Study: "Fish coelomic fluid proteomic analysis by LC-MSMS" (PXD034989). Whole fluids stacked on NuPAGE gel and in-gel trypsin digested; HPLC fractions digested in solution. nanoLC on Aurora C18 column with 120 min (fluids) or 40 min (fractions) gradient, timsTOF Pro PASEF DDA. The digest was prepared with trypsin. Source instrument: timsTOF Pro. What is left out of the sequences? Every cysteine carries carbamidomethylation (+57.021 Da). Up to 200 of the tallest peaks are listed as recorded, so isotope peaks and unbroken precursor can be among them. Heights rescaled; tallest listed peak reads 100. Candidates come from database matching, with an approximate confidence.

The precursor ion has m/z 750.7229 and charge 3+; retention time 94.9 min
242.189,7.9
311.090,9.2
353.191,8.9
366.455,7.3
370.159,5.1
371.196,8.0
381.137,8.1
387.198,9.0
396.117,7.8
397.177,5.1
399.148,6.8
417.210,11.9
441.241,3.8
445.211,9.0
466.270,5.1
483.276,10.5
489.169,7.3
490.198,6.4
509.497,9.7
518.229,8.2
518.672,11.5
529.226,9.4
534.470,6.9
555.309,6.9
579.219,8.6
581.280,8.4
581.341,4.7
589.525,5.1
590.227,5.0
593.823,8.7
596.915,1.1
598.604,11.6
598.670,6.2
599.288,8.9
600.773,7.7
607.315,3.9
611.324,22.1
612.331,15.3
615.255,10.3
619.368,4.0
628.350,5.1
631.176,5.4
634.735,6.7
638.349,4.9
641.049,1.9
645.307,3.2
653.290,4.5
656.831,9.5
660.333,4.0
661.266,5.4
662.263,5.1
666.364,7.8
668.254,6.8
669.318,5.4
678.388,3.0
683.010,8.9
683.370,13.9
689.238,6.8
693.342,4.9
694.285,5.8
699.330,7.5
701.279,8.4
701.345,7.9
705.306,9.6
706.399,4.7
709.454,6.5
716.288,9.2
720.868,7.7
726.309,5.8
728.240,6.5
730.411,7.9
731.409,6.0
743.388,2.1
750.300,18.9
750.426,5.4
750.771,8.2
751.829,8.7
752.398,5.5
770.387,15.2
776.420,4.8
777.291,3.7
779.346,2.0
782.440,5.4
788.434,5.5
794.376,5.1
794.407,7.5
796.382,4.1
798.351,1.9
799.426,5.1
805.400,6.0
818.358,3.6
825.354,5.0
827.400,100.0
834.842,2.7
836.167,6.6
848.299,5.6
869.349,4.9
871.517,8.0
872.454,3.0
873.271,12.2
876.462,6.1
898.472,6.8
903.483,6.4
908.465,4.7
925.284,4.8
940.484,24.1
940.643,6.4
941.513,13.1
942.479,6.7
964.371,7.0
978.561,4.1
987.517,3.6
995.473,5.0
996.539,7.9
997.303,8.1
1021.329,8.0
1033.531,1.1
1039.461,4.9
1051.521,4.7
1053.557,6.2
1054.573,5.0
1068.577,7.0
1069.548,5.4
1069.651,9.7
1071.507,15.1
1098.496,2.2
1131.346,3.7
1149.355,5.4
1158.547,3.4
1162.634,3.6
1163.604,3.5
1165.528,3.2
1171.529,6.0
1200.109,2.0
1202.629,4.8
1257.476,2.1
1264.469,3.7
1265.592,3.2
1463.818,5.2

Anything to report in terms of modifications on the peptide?
No.

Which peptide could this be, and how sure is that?
- ELQQLAVDVGQELGYGDFLR	99%

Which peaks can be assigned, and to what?
- 827.400: y(7)
- 940.484: y(8)
- 770.387: y(6)
- 683.370: b(6)
- 599.288: y(10)(2+)
- 371.196: b(3)
- 996.539: b(9)
- 1053.557: b(10)
- 876.462: y(16)(2+)
- 782.440: b(7)
- 1069.548: y(9)
- 1051.521: y(9)-18
- 607.315: y(5)
- 1163.604: b(11)-18

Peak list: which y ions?
y5, y6, y7, y8, y9, y10 and y16.

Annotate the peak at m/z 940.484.
The peak at m/z 940.484 comes from y(8), that is, the last 8 residues (LGYGDFLR), charge 1+.